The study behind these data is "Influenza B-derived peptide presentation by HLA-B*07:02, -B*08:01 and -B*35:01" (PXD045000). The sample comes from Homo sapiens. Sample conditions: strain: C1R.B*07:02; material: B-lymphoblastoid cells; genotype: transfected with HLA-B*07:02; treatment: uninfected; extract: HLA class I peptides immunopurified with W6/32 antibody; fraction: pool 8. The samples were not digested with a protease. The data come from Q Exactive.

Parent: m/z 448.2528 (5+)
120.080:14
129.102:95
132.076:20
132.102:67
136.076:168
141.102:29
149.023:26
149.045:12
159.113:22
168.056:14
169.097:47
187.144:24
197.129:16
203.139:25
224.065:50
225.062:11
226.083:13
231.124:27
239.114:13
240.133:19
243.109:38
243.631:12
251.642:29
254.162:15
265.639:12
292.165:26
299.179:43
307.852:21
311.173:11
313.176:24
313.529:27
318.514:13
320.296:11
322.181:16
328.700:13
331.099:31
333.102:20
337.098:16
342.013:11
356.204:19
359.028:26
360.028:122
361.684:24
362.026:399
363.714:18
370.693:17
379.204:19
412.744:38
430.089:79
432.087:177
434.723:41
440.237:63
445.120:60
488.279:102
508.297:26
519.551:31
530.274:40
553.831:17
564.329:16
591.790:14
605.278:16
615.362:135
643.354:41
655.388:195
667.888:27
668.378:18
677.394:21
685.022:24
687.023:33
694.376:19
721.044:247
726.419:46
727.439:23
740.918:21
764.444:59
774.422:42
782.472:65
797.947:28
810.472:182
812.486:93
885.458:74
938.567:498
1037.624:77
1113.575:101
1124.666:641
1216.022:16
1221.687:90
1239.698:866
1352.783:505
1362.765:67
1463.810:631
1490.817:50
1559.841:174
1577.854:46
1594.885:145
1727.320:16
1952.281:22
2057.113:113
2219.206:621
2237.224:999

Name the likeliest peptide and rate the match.
YKHTLNQIDSVKVWPRRP
Confidence in the match: 99%

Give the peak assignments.
| m/z | ion |
|---|---|
| 356.204 | y(5)^2 |
| 810.472 | y(6) |
| 938.567 | y(7) |
| 313.529 | y(7)^3 |
| 1037.624 | y(8) |
| 1124.666 | y(9) |
| 1239.698 | y(10) |
| 1352.783 | y(11) |
| 740.918 | y(12)^2 |
| 1594.885 | y(13) |
| 797.947 | y(13)^2 |
| 292.165 | b(2) |
| 530.274 | b(4) |
| 265.639 | b(4)^2 |
| 643.354 | b(5) |
| 322.181 | b(5)^2 |
| 379.204 | b(6)^2 |
| 885.458 | b(7) |
| 1113.575 | b(9) |
| 254.162 | y(2)-18 |
| 508.297 | y(4)-17 |
| 694.376 | y(5)-17 |
| 553.831 | y(9)-18^2 |
| 1221.687 | y(10)-18 |
| 667.888 | y(11)-18^2 |
| 668.378 | y(11)-17^2 |
| 1463.810 | y(12)-17 |
| 1577.854 | y(13)-17 |
| 2057.113 | y(17)-17 |
| 313.176 | b(5)-18^2 |
| 370.693 | b(6)-17^2 |
| 434.723 | b(7)-17^2 |
| 591.790 | b(10)-18^2 |
| 615.362 | a(5) |
| 2237.224 | p |
| 239.114 | int. HT |
| 243.109 | int. NQ |
| 440.237 | int. WPR |
| 136.076 | immonium Y |

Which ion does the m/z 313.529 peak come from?
The peak at m/z 313.529 comes from y(7)^3, that is, the last 7 residues (KVWPRRP), charge 3+.

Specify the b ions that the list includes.
b2, b4, b5, b6, b7 and b9.

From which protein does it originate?
Alpha-2-HS-glycoprotein (AHSG, P12763, Bos taurus), residues 56 to 73.

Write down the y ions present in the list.
y5, y6, y7, y8, y9, y10, y11, y12 and y13.